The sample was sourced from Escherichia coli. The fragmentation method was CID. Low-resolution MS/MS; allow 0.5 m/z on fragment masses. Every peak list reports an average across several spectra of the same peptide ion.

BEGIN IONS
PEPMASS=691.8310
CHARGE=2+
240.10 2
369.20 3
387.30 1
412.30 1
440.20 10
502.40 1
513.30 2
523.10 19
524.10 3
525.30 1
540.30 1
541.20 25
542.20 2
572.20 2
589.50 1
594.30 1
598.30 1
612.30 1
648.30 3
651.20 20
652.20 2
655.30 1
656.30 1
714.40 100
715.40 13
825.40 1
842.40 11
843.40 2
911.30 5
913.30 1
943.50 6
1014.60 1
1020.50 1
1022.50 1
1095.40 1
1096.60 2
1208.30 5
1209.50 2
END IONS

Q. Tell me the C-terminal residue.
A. Residue: arginine (R).

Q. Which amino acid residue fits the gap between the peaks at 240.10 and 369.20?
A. gap=129.10; residue=glutamate (E); residue mass=129.04

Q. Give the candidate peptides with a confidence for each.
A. Q[Gln->pyro-Glu]QEATQPDDVIR
Match confidence: confident

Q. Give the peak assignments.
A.
240.10	b2
369.20	b3
387.30	y3
440.20	b4
523.10	b5-H2O
541.20	b5
542.20	b5 isotope
572.20	y10++
651.20	b6-H2O
714.40	y6
715.40	y6 isotope
842.40	y7
843.40	y7 isotope
943.50	y8